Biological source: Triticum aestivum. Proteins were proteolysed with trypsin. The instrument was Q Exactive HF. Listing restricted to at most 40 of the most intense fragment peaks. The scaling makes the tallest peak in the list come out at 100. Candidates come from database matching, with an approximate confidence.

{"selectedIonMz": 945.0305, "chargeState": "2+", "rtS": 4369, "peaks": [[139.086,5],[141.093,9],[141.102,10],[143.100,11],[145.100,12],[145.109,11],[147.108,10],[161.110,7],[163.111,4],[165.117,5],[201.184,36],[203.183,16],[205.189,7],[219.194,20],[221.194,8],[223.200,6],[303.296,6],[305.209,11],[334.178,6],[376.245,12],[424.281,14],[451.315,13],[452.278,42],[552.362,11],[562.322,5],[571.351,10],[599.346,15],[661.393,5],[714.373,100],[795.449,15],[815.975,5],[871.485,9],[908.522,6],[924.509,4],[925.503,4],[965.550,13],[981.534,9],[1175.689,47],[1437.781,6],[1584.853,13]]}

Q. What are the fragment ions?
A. y1 (451.32); y2 (552.36); y5 (795.45); y6 (908.52); y7 (965.55); y9 (1175.69); y11 (1437.78); b1 (452.28); b2 (599.35); b3 (714.37); b5 (924.51); b6 (981.53); a1 (424.28); a2 (571.35); cleaved tag (305.21)

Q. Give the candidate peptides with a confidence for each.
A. [iTRAQ8plex]-FFDPLGLGGETK[iTRAQ8plex], probability 99%

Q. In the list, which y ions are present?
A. y1, y2, y5, y6, y7, y9 and y11.

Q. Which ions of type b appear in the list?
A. b1, b2, b3, b5 and b6.